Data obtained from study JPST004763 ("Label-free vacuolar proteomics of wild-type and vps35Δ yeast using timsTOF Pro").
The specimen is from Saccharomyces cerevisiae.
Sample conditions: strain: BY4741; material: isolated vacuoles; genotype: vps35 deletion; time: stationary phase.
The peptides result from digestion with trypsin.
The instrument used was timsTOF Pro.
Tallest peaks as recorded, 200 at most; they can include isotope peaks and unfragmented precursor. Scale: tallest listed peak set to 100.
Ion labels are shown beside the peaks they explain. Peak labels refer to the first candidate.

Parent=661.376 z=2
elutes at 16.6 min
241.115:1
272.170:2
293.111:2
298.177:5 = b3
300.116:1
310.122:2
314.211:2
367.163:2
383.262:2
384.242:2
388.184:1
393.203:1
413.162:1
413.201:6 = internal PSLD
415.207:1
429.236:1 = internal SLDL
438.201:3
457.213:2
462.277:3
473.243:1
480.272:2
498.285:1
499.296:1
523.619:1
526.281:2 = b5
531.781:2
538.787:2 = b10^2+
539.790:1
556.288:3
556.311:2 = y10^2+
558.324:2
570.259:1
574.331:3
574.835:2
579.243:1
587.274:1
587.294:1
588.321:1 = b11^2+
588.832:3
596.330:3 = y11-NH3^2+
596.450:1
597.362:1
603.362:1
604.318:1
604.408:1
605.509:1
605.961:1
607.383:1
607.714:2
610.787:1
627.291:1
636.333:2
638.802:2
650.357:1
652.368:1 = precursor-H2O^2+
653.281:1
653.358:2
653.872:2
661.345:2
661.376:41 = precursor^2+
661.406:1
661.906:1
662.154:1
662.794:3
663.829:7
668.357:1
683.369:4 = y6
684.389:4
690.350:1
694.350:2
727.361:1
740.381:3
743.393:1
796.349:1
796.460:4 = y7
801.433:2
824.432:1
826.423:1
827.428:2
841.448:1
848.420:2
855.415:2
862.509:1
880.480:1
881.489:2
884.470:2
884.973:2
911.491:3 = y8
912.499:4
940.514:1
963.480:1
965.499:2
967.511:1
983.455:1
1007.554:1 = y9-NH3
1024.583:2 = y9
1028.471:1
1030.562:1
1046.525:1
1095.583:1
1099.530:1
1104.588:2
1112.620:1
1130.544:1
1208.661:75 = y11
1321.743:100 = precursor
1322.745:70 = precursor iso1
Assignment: IPSLDLSNVHVK (99%)
Molecular formula: C59H100N16O18; Calculated monoisotopic mass: 1320.7402 Da; Species: Saccharomyces cerevisiae; Residues whose order the peaks leave open: S7-H10